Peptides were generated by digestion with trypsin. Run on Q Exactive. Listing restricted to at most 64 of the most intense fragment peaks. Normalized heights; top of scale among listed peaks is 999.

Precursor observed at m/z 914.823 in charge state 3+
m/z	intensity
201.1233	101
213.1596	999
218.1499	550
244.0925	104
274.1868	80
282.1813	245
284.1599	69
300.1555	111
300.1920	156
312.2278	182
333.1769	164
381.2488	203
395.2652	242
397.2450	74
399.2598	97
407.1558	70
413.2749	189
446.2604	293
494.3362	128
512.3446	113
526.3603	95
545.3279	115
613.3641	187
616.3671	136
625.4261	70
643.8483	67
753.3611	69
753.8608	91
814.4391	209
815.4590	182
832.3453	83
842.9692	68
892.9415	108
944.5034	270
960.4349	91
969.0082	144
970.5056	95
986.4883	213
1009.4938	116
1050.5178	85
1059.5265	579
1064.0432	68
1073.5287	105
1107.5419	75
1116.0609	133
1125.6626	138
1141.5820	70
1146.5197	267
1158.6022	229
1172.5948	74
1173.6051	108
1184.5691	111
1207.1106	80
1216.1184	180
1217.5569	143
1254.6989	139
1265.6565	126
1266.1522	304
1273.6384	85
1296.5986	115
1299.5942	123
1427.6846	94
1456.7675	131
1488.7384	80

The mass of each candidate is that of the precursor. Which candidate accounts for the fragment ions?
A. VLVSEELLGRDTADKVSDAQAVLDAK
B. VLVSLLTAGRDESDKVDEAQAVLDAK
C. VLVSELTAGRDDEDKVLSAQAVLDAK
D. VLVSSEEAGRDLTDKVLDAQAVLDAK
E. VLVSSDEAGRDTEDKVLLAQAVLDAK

Candidate B: VLVSLLTAGRDESDKVDEAQAVLDAK. Number of matched b and y ions: 13 for A, 24 for B, 13 for C, 13 for D and 13 for E.

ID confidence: high, 99%
Identified fragments:
mz,ion
201.12,y2-NH3
213.16,b2
218.15,y2
282.18,int LVS-H2O
300.16,int LDA
300.19,int LVS
312.23,b3
333.18,y3
381.25,b4-H2O
399.26,b4
413.27,int LVSL
446.26,y4
494.34,b5-H2O
512.34,b5
545.33,y5
616.37,y6
625.43,b6
643.85,y12++
815.46,y8
944.50,y9
1050.52,y20-H2O++
1059.53,y10
1064.04,b20++
1107.54,y21-NH3++
1116.06,y21++
1125.66,b11
1141.58,y11-NH3
1158.60,y11
1172.59,y22++
1207.11,y23-H2O++
1216.12,y23++
1254.70,b12
1265.66,y24++
1266.15,y24++ M+1
1456.77,b14
1488.74,y14